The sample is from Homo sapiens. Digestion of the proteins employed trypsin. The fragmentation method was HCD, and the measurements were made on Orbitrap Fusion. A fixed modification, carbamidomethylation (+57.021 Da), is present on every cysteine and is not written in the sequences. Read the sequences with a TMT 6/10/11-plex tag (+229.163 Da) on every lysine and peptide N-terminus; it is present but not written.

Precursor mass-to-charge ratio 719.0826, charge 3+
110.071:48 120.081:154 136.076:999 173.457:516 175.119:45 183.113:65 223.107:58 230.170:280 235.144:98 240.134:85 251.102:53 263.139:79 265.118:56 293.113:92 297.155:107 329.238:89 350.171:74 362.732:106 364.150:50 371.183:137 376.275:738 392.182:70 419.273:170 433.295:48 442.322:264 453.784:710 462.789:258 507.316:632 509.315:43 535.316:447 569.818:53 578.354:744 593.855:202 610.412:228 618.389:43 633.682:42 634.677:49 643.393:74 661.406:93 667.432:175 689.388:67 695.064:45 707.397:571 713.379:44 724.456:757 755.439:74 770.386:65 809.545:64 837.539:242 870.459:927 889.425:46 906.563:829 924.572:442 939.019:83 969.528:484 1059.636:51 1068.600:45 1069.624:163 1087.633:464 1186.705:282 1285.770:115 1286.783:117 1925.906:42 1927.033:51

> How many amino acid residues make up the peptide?
The peptide has 16 residues.

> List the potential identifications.
1. VLPAGGISYVVYEAMK | very strong

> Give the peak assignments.
136.076 -> Imm-Y, 223.107 -> SY-28 internal, 230.170 -> intact tag, 235.144 -> YV-28 internal, 251.102 -> SY internal, 263.139 -> YV internal, 265.118 -> YE-28 internal, 293.113 -> YE internal, 329.238 -> b1, 350.171 -> SYV internal, 364.150 -> YEA internal, 376.275 -> y1, 392.182 -> VYE internal, 442.322 -> b2, 507.316 -> y2, 578.354 -> y3, 610.412 -> b4, 667.432 -> b5, 689.388 -> y4-18, 707.397 -> y4, 724.456 -> b6, 809.545 -> a7, 837.539 -> b7, 870.459 -> y5, 906.563 -> b8-18, 924.572 -> b8, 969.528 -> y6, 1059.636 -> a9, 1068.600 -> y7, 1069.624 -> b9-18, 1087.633 -> b9, 1186.705 -> b10, 1285.770 -> b11, 1286.783 -> b11+i